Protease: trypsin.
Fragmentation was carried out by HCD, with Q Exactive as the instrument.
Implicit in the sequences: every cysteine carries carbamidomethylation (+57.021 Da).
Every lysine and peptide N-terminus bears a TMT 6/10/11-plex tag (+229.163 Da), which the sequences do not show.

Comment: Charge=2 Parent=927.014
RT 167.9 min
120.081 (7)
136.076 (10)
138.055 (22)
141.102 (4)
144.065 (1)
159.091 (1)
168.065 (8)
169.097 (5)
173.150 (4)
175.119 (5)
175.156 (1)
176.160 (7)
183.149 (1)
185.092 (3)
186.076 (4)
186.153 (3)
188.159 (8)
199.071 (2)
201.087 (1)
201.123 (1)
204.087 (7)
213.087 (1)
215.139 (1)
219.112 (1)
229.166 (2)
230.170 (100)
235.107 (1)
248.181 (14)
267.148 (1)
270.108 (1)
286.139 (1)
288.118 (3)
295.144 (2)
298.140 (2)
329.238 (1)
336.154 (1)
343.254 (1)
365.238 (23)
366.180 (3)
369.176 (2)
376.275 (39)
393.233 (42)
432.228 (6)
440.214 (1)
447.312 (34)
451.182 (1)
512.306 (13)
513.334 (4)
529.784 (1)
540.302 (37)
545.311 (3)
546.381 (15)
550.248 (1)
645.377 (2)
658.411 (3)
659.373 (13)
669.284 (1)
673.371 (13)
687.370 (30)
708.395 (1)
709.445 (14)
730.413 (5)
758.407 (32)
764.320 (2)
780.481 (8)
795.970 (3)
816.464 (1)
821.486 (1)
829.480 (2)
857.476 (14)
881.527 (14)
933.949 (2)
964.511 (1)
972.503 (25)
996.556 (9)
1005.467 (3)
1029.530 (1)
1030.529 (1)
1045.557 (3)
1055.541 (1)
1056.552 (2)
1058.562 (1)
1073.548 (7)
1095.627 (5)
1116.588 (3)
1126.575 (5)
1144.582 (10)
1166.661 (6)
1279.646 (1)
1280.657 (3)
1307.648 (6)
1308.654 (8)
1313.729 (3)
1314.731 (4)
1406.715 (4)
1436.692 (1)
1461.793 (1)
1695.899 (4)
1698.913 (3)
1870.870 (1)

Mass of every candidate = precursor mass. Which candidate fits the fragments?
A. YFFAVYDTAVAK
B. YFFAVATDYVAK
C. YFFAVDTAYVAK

Candidate C.

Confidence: high
Peak identities: [(230.170, "cleaved tag"), (393.233, "b1"), (376.275, "y1"), (540.302, "b2"), (447.312, "y2"), (758.407, "b4"), (687.370, "b3"), (972.503, "b6"), (365.238, "a1"), (546.381, "y3"), (881.527, "y6"), (709.445, "y4"), (857.476, "b5"), (512.306, "a2"), (659.373, "a3"), (1144.582, "b8"), (136.076, "imm. Y"), (996.556, "y7"), (1308.654, "b9 M+1"), (780.481, "y5"), (120.081, "imm. F"), (1073.548, "b7"), (1307.648, "b9"), (1166.661, "y9"), (730.413, "a4"), (1095.627, "y8"), (1126.575, "b8-H2O"), (1406.715, "b10"), (1314.731, "y10 M+1"), (288.118, "int(DTA)"), (1313.729, "y10"), (366.180, "int(FFA)"), (1116.588, "a8"), (1045.557, "a7"), (295.144, "int(FF)"), (829.480, "a5"), (1056.552, "b7-H2O M+1"), (267.148, "int(FF-CO)"), (451.182, "int(DTAY)"), (1055.541, "b7-H2O"), (270.108, "int(DTA-H2O)"), (235.107, "int(AY)"), (336.154, "int(TAY)"), (286.139, "int(AVD)"), (219.112, "int(FA)")]